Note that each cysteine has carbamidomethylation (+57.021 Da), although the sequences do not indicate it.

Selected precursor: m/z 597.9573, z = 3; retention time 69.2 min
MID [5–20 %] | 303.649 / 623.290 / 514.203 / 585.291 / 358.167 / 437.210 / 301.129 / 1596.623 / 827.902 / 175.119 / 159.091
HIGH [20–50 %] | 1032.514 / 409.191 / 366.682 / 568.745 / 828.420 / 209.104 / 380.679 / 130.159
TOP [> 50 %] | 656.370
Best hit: HADIWHGFGDPEVVGR
Confidence: very strong, 99%
Modifications: none | Calculated monoisotopic mass: 1790.8489 Da | Precursor error: +0.7 ppm | Explained intensity: 77% | Bond coverage: 9 of 15 | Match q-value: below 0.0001 | Species: Amycolatopsis mediterranei | Measured neutral mass: 1790.850 Da | Order not fixed by the main ion series: D3-I4, G9-D10, P11-G15
Assignments:
- 159.091: imm. W
- 175.119: y1
- 209.104: b2
- 380.679: b6 2+
- 409.191: b7 2+
- 437.210: b4
- 568.745: b10 2+
- 585.291: y11 2+
- 623.290: b5
- 656.370: y6
- 827.902: y15 2+
- 828.420: y8
- 1032.514: y10

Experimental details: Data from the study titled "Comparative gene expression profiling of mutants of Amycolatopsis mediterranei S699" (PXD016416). The specimen is from Amycolatopsis mediterranei S699. Conditions of this sample: material: cells. Protease: trypsin. The data come from Q Exactive.